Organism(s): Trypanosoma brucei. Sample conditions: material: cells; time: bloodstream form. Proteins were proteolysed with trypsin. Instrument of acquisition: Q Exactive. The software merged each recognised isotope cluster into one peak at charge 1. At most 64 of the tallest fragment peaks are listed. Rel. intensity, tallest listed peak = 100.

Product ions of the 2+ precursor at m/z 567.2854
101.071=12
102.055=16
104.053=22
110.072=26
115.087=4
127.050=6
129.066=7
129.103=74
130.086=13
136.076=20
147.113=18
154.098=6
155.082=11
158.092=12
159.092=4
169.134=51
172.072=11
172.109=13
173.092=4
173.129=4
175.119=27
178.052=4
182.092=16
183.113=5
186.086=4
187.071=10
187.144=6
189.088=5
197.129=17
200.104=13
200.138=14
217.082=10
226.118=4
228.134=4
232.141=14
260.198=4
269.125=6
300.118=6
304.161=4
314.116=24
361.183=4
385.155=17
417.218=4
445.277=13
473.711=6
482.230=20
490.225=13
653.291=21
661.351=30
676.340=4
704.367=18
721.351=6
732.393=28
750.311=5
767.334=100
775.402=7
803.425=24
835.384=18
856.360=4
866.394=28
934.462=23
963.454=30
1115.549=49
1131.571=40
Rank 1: QAMAASEGQLK (prob. 99%)
Formula: C46H80N14O17S
Calculated mass: 1132.5547 Da
Backbone bonds with an ion: 7 of 10
Species: Trypanosoma brucei
Measured neutral mass: 1132.556 Da
Assignments:
129.103: y1-H2O
661.351: y6
732.393: y7
314.116: b3-NH3
803.425: y8
934.462: y9
104.053: immonium M
147.113: y1
385.155: b4-NH3
102.055: immonium E
182.092: b2-H2O
445.277: y4
172.109: a2
130.086: y1-NH3
200.104: b2
101.071: a1
260.198: y2
856.360: b9-H2O